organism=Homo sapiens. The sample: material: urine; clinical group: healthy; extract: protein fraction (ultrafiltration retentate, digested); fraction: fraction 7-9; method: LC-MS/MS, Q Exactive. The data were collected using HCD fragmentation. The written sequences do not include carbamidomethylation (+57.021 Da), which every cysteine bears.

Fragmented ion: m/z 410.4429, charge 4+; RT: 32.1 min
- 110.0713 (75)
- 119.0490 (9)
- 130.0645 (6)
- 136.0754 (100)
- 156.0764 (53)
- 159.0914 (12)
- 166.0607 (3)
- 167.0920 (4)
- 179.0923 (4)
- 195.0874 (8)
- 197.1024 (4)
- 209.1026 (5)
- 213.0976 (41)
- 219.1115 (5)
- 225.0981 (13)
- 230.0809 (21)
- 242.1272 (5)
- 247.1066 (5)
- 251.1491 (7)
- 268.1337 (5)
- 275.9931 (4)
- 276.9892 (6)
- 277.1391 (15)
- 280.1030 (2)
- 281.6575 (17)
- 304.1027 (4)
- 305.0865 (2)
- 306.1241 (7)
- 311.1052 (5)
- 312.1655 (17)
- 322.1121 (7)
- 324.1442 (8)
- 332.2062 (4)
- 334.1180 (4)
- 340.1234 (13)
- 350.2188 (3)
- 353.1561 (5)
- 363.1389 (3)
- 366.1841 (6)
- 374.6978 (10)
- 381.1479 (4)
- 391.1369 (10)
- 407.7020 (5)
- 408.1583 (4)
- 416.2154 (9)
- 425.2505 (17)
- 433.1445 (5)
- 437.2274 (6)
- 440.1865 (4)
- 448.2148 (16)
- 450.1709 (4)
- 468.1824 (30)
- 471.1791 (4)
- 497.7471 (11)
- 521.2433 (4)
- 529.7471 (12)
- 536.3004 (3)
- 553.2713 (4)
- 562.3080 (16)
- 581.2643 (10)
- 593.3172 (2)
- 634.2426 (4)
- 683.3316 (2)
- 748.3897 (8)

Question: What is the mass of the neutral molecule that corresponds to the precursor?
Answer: Result 1637.742 Da; calc: (m/z − 1.00728) × 4.

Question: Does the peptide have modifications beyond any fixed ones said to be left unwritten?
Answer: Yes. Modification(s): oxidation on M8.

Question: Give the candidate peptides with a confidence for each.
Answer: DSHAGLYM[Oxidation]WHLVGH
Confidence: 99%

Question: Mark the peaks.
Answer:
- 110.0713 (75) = Imm-H
- 119.0490 (9) = none
- 130.0645 (6) = none
- 136.0754 (100) = Imm-Y
- 156.0764 (53) = y1+
- 159.0914 (12) = Imm-W
- 166.0607 (3) = none
- 167.0920 (4) = none
- 179.0923 (4) = none
- 195.0874 (8) = y2-H2O+
- 197.1024 (4) = internal SH-CO
- 209.1026 (5) = internal HA
- 213.0976 (41) = y2+
- 219.1115 (5) = none
- 225.0981 (13) = internal SH
- 230.0809 (21) = none
- 242.1272 (5) = none
- 247.1066 (5) = none
- 251.1491 (7) = internal HL
- 268.1337 (5) = none
- 275.9931 (4) = none
- 276.9892 (6) = none
- 277.1391 (15) = none
- 280.1030 (2) = none
- 281.6575 (17) = y5++
- 304.1027 (4) = none
- 305.0865 (2) = none
- 306.1241 (7) = none
- 311.1052 (5) = internal YM[Oxidation]
- 312.1655 (17) = y3+
- 322.1121 (7) = b3-H2O+
- 324.1442 (8) = internal WH
- 332.2062 (4) = none
- 334.1180 (4) = none
- 340.1234 (13) = b3+
- 350.2188 (3) = internal HLV
- 353.1561 (5) = internal SHAG
- 363.1389 (3) = none
- 366.1841 (6) = none
- 374.6978 (10) = y6++
- 381.1479 (4) = none
- 391.1369 (10) = none
- 407.7020 (5) = none
- 408.1583 (4) = none
- 416.2154 (9) = y7-CH4SO++
- 425.2505 (17) = y4+
- 433.1445 (5) = none
- 437.2274 (6) = internal WHL
- 440.1865 (4) = a5+
- 448.2148 (16) = y7++
- 450.1709 (4) = b5-H2O+
- 468.1824 (30) = b5+
- 471.1791 (4) = internal M[Oxidation]WH
- 497.7471 (11) = y8-CH4SO++
- 521.2433 (4) = none
- 529.7471 (12) = y8++
- 536.3004 (3) = internal WHLV
- 553.2713 (4) = a6+
- 562.3080 (16) = y5+
- 581.2643 (10) = b6+
- 593.3172 (2) = none
- 634.2426 (4) = internal YM[Oxidation]WH
- 683.3316 (2) = none
- 748.3897 (8) = y6+